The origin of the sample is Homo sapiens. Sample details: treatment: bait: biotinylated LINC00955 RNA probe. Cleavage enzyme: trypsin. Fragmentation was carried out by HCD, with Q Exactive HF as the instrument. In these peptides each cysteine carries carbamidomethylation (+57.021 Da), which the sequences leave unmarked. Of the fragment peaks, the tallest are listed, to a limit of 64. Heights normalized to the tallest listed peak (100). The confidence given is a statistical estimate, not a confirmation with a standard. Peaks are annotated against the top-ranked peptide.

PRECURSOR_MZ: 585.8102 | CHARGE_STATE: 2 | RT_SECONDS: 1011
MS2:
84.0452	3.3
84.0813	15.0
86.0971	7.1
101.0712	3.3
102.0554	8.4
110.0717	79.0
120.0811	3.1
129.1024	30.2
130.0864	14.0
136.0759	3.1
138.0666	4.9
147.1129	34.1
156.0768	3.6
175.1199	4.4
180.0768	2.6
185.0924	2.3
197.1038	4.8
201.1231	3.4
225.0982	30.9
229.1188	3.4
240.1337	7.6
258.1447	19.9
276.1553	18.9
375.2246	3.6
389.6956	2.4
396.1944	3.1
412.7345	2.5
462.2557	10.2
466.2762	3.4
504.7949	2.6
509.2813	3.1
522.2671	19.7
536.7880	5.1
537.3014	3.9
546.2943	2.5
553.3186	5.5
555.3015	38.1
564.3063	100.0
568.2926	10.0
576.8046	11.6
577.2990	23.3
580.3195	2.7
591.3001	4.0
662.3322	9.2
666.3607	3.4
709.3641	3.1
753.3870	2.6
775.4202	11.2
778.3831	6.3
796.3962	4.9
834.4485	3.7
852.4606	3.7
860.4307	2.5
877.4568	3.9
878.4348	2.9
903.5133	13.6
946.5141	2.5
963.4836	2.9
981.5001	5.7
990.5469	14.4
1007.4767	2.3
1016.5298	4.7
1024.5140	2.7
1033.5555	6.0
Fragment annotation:
  147.1129 y1+ +K
  276.1553 y2+ +E
  375.2246 y3+ +V
  462.2557 y4+ +S
  591.3001 y5+ +E
  662.3322 y6+ +A
  775.4202 y7+ +L
  946.5141 y8+ +K(carb)
  1033.5555 y9+ +S
  225.0982 b2+ +HS
  396.1944 b3+ +K(carb)
  509.2813 b4+ +L
  580.3195 b5+ +A
  709.3641 b6+ +E
  796.3962 b7+ +S
  1024.5140 b9+ +VE
  129.1024 y1-H2O+
  130.0864 y1-NH3+
  258.1447 y2-H2O+
  1016.5298 y9-NH3+
  778.3831 b7-H2O+
  389.6956 b7-H2O++
  877.4568 b8-H2O+
  878.4348 b8-NH3+
  1007.4767 b9-NH3+
  197.1038 a2+
  576.8046 precursor-H2O++
  577.2990 precursor-NH3++
  201.1231 int(VE-CO)
  229.1188 int(VE)
  84.0452 immonium E-H2O
  84.0813 immonium K-NH3
  86.0971 immonium L/I
  102.0554 immonium E
  110.0717 immonium H
Leading candidate: HSK(carb)LAESVEK (fairly confident, 90%)
Molecular formula: C49H83N15O18 | Source protein: FACT complex subunit SPT16 (SUPT16H, Q9Y5B9) | Position in protein: 214-223 | Protein's organism: Homo sapiens | Neutral mass: 1169.606 Da